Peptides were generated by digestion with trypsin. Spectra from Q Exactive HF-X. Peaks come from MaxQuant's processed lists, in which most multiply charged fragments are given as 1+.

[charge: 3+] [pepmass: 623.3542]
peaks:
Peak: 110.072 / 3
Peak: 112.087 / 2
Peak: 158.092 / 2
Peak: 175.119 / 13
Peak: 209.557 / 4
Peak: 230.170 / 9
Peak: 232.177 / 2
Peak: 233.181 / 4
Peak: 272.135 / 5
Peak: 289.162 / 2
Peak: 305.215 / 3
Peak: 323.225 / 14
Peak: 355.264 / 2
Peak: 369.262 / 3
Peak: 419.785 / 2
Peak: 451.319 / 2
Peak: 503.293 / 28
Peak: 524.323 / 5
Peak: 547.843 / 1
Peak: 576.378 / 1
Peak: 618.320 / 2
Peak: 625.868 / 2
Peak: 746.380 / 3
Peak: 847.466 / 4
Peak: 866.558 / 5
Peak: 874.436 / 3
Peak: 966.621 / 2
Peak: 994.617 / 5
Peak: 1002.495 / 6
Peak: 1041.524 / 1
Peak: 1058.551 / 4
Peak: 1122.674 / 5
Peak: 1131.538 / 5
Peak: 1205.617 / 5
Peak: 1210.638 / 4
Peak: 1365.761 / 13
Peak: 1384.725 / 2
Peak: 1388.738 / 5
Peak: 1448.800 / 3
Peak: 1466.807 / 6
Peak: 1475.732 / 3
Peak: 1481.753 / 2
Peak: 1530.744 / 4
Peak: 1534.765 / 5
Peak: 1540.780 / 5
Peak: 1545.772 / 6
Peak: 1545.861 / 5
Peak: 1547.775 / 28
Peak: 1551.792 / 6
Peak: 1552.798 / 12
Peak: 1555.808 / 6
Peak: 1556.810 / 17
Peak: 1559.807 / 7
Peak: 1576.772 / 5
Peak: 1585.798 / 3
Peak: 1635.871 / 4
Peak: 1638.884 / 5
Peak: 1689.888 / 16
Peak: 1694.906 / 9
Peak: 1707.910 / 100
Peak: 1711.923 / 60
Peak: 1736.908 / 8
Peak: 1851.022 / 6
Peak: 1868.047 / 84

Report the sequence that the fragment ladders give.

Given a precursor m/z of 623.3542 and a charge of 3+, the neutral mass equals 1867.041 Da.

The y ladder begins at 19.018 (water plus a proton) and is read from the C-terminus:
y1 175.119: +156.101 = R
y2 289.162: +114.043 = N
y4 503.293: +214.131 = possibly L/I + T (order not shown)
y5 618.320: +115.027 = D
y6 746.380: +128.060 = Q
y7 874.436: +128.056 = Q
y8 1002.495: +128.059 = Q
y9 1131.538: +129.043 = E
Last y -> MH+ (whole peptide): 736.51 = K(+304.21) with the terminal +304.21

b series from the N-terminal end, starting value H+ (1.007):
b2 866.558: +865.551 = possibly E + K(+304.21), after taking off the terminal +304.21 (order not shown)
b3 994.617: +128.059 = Q
b4 1122.674: +128.057 = Q
b6 1365.761: +243.087 = possibly D + Q, or E + N, or G + W (order not shown)
b7 1466.807: +101.046 = T
Between the last b ion and the whole peptide (MH+ - H2O): 383.23 = an unassigned stretch

Given the precursor mass, the b ion at 1466.807 and the y ion at 289.162 break bonds that are 113.09 apart: L/I

Assigned peptide [+304.2071]-K[+304.2071]EQQQDTINR, theoretical mass 1867.041 Da. The masses do not tell L from I, so that choice is not read from the ladders.

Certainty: 99%
Peak identities: 1868.05 [precursor] | 503.29 [y4] | 175.12 [y1] | 1365.76 [b6] | 1466.81 [b7] | 1002.50 [y8] | 1122.67 [b4] | 1131.54 [y9] | 866.56 [b2] | 272.14 [y2-NH3] | 994.62 [b3] | 847.47 [b9++] | 874.44 [y7] | 369.26 [b1++] | 1448.80 [b7-H2O] | 305.22 [tag ion] | 746.38 [y6] | 289.16 [y2] | 618.32 [y5] | 112.09 [R-NH3 immonium] | 158.09 [y1-NH3] | 625.87 [b5++] | 966.62 [a3]